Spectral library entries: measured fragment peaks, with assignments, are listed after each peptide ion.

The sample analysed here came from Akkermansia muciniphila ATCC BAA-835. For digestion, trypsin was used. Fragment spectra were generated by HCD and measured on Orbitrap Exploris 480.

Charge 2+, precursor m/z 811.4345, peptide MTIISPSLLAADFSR
MZ 101.071 INT 21
MZ 102.055 INT 17
MZ 104.053 INT 9 imm. M
MZ 110.071 INT 34
MZ 115.087 INT 14
MZ 120.081 INT 69 imm. F
MZ 129.102 INT 100
MZ 136.076 INT 27
MZ 141.102 INT 12
MZ 143.082 INT 8
MZ 143.118 INT 14
MZ 155.082 INT 7
MZ 157.097 INT 9
MZ 159.092 INT 8
MZ 169.097 INT 14
MZ 171.114 INT 12
MZ 173.093 INT 7
MZ 175.119 INT 21 y1
MZ 183.149 INT 10
MZ 185.092 INT 11
MZ 185.129 INT 8
MZ 187.108 INT 11
MZ 197.129 INT 8
MZ 199.108 INT 12
MZ 199.181 INT 11
MZ 201.087 INT 7
MZ 201.125 INT 12
MZ 211.145 INT 7
MZ 213.088 INT 10
MZ 215.084 INT 11 b2-H2O
MZ 217.137 INT 7
MZ 226.120 INT 8
MZ 227.103 INT 18
MZ 233.095 INT 11 b2
MZ 240.135 INT 11
MZ 263.140 INT 7
MZ 272.172 INT 72
MZ 328.170 INT 28 b3-H2O
MZ 343.162 INT 9
MZ 346.180 INT 9 b3
MZ 386.182 INT 9
MZ 409.213 INT 9 y3
MZ 538.780 INT 8 y10 2+
MZ 655.348 INT 8
MZ 666.324 INT 9 y6
MZ 711.384 INT 8
MZ 762.401 INT 7
MZ 779.408 INT 10 y7
MZ 797.411 INT 8
MZ 868.451 INT 7
MZ 891.435 INT 11
MZ 891.923 INT 7
MZ 979.520 INT 11 y9
MZ 1008.556 INT 8
MZ 1013.514 INT 9
MZ 1076.572 INT 54 y10
MZ 1114.627 INT 11
MZ 1146.586 INT 7 y11-NH3
MZ 1163.610 INT 48 y11
MZ 1165.168 INT 12
MZ 1165.647 INT 11
MZ 1210.593 INT 8
MZ 1276.688 INT 16 y12
MZ 1277.668 INT 10
Estimated confidence: 0.99

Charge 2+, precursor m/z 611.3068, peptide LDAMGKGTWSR
MZ 102.055 INT 3
MZ 104.053 INT 6 imm. M
MZ 110.071 INT 13
MZ 120.080 INT 3
MZ 127.086 INT 4
MZ 129.102 INT 22
MZ 131.081 INT 3 internal GT-CO
MZ 159.077 INT 5 internal GT
MZ 175.090 INT 7 internal AM-CO
MZ 175.119 INT 11 y1
MZ 183.113 INT 3
MZ 185.165 INT 4
MZ 186.124 INT 14 internal GK
MZ 201.123 INT 10 a2
MZ 203.086 INT 3 internal AM
MZ 229.118 INT 40 b2
MZ 262.151 INT 4 y2
MZ 270.181 INT 5
MZ 300.155 INT 57 b3
MZ 317.165 INT 4 internal MGK
MZ 337.190 INT 4
MZ 355.199 INT 6
MZ 367.701 INT 4 y6 2+
MZ 375.134 INT 4 internal DAMG
MZ 396.212 INT 14 y7 2+
MZ 403.206 INT 2
MZ 431.199 INT 3 b4
MZ 448.229 INT 5 y3
MZ 461.732 INT 25 y8 2+
MZ 488.236 INT 4
MZ 497.250 INT 67 y9 2+
MZ 512.269 INT 3
MZ 527.315 INT 2
MZ 545.763 INT 3 y10-H2O 2+
MZ 546.256 INT 2 y10-NH3 2+
MZ 549.279 INT 8 y4
MZ 553.302 INT 4
MZ 554.764 INT 43 y10 2+
MZ 583.298 INT 9
MZ 588.288 INT 2 y5-H2O
MZ 594.311 INT 3
MZ 602.300 INT 14 parent-H2O 2+
MZ 605.304 INT 2
MZ 606.299 INT 71 y5
MZ 621.291 INT 3
MZ 627.317 INT 2
MZ 656.353 INT 2
MZ 657.354 INT 3
MZ 734.397 INT 22 y6
MZ 763.371 INT 2
MZ 774.388 INT 6 b8
MZ 788.901 INT 6
MZ 789.392 INT 4
MZ 791.417 INT 100 y7
MZ 803.422 INT 5
MZ 804.423 INT 5
MZ 838.426 INT 3
MZ 922.457 INT 30 y8
MZ 932.475 INT 3
MZ 933.488 INT 4
MZ 993.495 INT 24 y9
MZ 1007.452 INT 4
MZ 1008.444 INT 4
MZ 1108.522 INT 12 y10
Estimated confidence: 0.99